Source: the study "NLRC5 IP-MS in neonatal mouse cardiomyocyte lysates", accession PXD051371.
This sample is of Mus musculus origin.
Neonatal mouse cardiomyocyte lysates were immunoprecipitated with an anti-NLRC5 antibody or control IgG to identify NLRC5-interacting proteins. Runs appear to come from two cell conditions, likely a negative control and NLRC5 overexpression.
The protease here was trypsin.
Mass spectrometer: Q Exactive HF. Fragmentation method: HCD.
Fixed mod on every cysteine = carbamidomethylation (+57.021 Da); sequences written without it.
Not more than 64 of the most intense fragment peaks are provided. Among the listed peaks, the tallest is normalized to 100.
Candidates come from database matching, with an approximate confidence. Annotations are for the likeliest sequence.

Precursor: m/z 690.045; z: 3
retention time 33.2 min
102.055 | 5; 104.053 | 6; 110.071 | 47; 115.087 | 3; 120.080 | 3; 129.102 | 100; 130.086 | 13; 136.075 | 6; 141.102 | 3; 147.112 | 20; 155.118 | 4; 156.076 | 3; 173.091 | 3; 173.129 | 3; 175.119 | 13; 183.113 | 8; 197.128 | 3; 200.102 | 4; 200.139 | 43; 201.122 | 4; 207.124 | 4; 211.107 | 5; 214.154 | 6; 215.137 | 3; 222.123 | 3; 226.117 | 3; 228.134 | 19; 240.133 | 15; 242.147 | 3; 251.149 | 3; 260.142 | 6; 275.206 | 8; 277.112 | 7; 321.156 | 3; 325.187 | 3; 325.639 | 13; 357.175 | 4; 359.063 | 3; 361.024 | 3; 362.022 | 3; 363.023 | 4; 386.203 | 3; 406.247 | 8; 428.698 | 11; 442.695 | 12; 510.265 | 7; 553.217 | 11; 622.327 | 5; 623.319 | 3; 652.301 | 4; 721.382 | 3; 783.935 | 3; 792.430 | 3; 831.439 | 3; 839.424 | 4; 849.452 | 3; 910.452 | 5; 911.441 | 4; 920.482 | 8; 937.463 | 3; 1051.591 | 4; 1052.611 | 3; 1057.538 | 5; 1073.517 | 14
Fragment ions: 147.112 y1+ | 275.206 y2+ | 406.247 y3+ | 622.327 y5+ | 721.382 y6+ | 849.452 y7+ | 920.482 y8+ | 1057.538 y9+ | 792.430 y14++ | 228.134 b2+ | 357.175 b3+ | 129.102 y1-H2O+ | 130.086 y1-NH3+ | 831.439 y7-H2O+ | 211.107 b2-NH3+ | 200.139 a2+ | 386.203 EKQ internal | 102.055 E immonium | 104.053 M immonium | 110.071 H immonium
Ranking:
1. NLEKQIATLHAQVTDMKK [99%]
Chemical formula: C89H154N26O28S; Share of listed intensity explained: 58%; Cleavages seen: 11 of 17; Protein: Myosin-9 (Myh9, Q8VDD5); Position in protein: 1354-1371; Species: Mus musculus; Precursor neutral mass: 2067.113 Da